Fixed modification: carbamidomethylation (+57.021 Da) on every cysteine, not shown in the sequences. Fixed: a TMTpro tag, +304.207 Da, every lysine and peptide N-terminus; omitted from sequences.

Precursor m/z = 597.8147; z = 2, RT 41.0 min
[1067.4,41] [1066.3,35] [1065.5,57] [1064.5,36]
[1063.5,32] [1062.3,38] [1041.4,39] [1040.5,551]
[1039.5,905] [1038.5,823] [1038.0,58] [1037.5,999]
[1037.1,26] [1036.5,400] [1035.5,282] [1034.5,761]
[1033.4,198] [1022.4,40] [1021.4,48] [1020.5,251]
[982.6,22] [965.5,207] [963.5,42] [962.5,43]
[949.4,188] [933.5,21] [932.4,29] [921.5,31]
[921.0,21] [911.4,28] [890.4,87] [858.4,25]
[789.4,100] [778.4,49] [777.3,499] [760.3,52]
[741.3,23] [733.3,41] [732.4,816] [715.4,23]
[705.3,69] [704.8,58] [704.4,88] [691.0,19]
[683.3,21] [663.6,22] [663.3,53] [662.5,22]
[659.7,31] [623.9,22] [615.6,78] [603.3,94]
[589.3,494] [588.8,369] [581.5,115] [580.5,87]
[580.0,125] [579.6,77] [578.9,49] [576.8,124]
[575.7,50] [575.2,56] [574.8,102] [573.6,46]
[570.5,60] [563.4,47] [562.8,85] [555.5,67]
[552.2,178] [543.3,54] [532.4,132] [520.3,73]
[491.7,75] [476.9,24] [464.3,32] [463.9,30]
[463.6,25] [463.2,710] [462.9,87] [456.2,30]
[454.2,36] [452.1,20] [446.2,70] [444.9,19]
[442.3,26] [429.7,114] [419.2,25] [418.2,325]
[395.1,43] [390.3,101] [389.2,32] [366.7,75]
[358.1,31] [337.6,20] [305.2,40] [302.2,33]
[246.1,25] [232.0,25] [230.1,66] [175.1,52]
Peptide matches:
#1 LNAEGCAR	99%
Calculated monoisotopic mass: 1193.6147 Da; Error: +0.1 ppm; Backbone bonds with an ion: 7 of 7; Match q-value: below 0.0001; Source protein: Phosphoribosyl isomerase A (priA, A0A291Q6C7); Protein positions: 155-162; Organism: Streptomyces formicae; Observed mass: 1193.615 Da
Assigned peaks:
mz,ion
175.1,y1
246.1,y2
390.3,a1
418.2,b1
419.2,b1+i
446.2,y4-17
463.2,y4
532.4,b2
588.8,parent-18^2
603.3,b3
663.3,y6
704.4,a4
715.4,b4-17
732.4,b4
733.3,b4+i
777.3,y7
778.4,y7+i
789.4,b5
921.5,a6
932.4,b6-17
933.5,b6-17+i
949.4,b6
1020.5,b7
1021.4,b7+i

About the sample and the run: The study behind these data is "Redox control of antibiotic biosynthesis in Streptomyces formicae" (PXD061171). This one is from Streptomyces formicae. Sample details: material: whole-cell biomass; medium: SFM agar; time: 5 days growth. Protease used: trypsin. Acquisition: CID on Orbitrap Eclipse. Fragments were measured at unit resolution, so match them within 0.5 m/z.